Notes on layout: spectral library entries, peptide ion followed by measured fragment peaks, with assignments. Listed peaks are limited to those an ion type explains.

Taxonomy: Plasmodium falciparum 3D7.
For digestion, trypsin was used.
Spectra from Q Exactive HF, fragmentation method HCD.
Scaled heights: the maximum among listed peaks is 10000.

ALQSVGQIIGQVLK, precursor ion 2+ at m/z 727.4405
mz:101.071 int:7486 = imm. Q, mz:129.102 int:3420 = y1-H2O, mz:130.086 int:2008 = y1-NH3, mz:147.113 int:3476 = y1, mz:157.133 int:5756 = a2, mz:185.128 int:4005 = b2, mz:186.087 int:2018 = internal GQ, mz:198.087 int:4211 = internal QS-H2O
mz:216.098 int:2009 = internal QS, mz:242.149 int:2123 = internal LQ, mz:260.196 int:1897 = y2, mz:285.155 int:1865 = internal VGQ, mz:299.170 int:3832 = internal GQI, mz:313.185 int:2372 = b3, mz:359.263 int:1537 = y3, mz:382.206 int:3835 = b4-H2O
mz:398.238 int:1837 = internal VGQI, mz:544.344 int:5868 = y5, mz:657.428 int:4824 = y6, mz:770.513 int:3656 = y7, mz:955.589 int:10000 = y9, mz:1141.689 int:4659 = y11
Est. probability: 0.99

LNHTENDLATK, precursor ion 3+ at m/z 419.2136
mz:87.056 int:1199 = imm. N, mz:88.040 int:1304 = imm. D, mz:102.056 int:1336 = imm. E, mz:110.072 int:6627 = imm. H, mz:129.103 int:10000 = y1-H2O, mz:130.087 int:5394 = y1-NH3, mz:145.097 int:942 = internal AT-CO, mz:147.113 int:9363 = y1
mz:173.092 int:992 = internal AT, mz:230.149 int:1880 = y2-H2O, mz:239.113 int:819 = internal HT, mz:248.161 int:5760 = y2, mz:252.109 int:3830 = internal NH, mz:319.198 int:6031 = y3, mz:365.193 int:1529 = b3, mz:432.282 int:1997 = y4
mz:466.241 int:805 = b4, mz:547.306 int:802 = y5, mz:595.279 int:854 = b5, mz:807.330 int:883 = b7-NH3, mz:824.346 int:898 = b7
Est. probability: 0.99

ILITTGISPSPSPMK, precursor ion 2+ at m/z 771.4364
mz:129.102 int:1656 = y1-H2O, mz:130.086 int:1392 = y1-NH3, mz:147.113 int:1881 = y1, mz:185.092 int:1171 = internal SP, mz:187.144 int:745 = internal IT-CO, mz:197.128 int:1158 = internal IT-H2O, mz:199.180 int:7778 = a2, mz:201.123 int:543 = internal IS
mz:215.139 int:3892 = internal IT, mz:227.175 int:10000 = b2, mz:298.176 int:863 = internal ISP, mz:310.211 int:703 = internal LIT-H2O, mz:328.223 int:575 = internal LIT, mz:340.261 int:583 = b3, mz:355.197 int:523 = internal GISP, mz:373.208 int:493 = internal ITTG
mz:375.206 int:3145 = y3, mz:541.285 int:662 = y5-H2O, mz:559.291 int:4321 = y5, mz:646.322 int:837 = y6, mz:725.369 int:555 = y7-H2O, mz:743.376 int:5366 = y7, mz:830.408 int:5654 = y8, mz:943.494 int:1237 = y9
mz:1000.513 int:4517 = y10, mz:1101.561 int:3640 = y11, mz:1202.609 int:5220 = y12, mz:1315.693 int:1918 = y13
Est. probability: 0.99

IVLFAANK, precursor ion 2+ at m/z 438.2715
mz:72.081 int:3374 = imm. V, mz:84.081 int:723 = imm. K-NH3, mz:86.097 int:10000 = imm. L/I, mz:87.056 int:245 = imm. N, mz:120.081 int:1040 = imm. F, mz:129.102 int:1559 = y1-H2O, mz:130.086 int:309 = y1-NH3, mz:147.113 int:627 = y1
mz:185.165 int:4231 = a2, mz:213.160 int:1473 = b2, mz:219.113 int:364 = internal FA, mz:244.130 int:383 = y2-NH3, mz:261.157 int:1908 = y2, mz:290.149 int:212 = internal FAA, mz:332.194 int:1509 = y3, mz:403.229 int:1007 = y4
mz:550.297 int:648 = y5, mz:663.382 int:1053 = y6, mz:762.446 int:205 = y7
Est. probability: 0.99

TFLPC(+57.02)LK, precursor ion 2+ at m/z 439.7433
mz:70.066 int:1523 = imm. P, mz:74.061 int:1240 = a1, mz:84.081 int:1394 = imm. K-NH3, mz:86.097 int:6436 = imm. L/I, mz:120.081 int:2856 = imm. F, mz:129.102 int:856 = y1-H2O, mz:147.112 int:751 = y1, mz:183.150 int:502 = internal LP-CO
mz:211.144 int:475 = internal LP, mz:221.128 int:10000 = a2, mz:230.095 int:601 = internal PC(+57.02)-CO, mz:249.123 int:2020 = b2, mz:258.090 int:2323 = internal PC(+57.02), mz:260.196 int:823 = y2, mz:371.174 int:1658 = internal LPC(+57.02), mz:420.228 int:1007 = y3
mz:517.280 int:3909 = y4, mz:630.364 int:1392 = y5
Est. probability: 0.99

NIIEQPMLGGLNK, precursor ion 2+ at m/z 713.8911
mz:101.071 int:420 = imm. Q, mz:129.103 int:638 = y1-H2O, mz:147.112 int:355 = y1, mz:200.139 int:10000 = a2, mz:215.139 int:1204 = internal IE-CO, mz:228.134 int:5645 = b2, mz:229.100 int:457 = internal PM, mz:243.133 int:916 = internal IE
mz:244.130 int:381 = y2-NH3, mz:261.155 int:824 = y2, mz:341.218 int:1434 = b3, mz:342.183 int:508 = internal PML, mz:431.260 int:614 = y4, mz:456.229 int:364 = internal PMLGG, mz:470.260 int:546 = b4, mz:488.283 int:1705 = y5
mz:569.313 int:545 = internal PMLGGL, mz:601.365 int:1343 = y6, mz:732.411 int:395 = y7, mz:812.433 int:383 = y8-NH3, mz:829.460 int:5044 = y8, mz:939.507 int:672 = b8, mz:940.492 int:1190 = y9-NH3, mz:1068.557 int:356 = y10-H2O
mz:1086.566 int:1106 = y10, mz:1199.644 int:1140 = y11
Est. probability: 0.99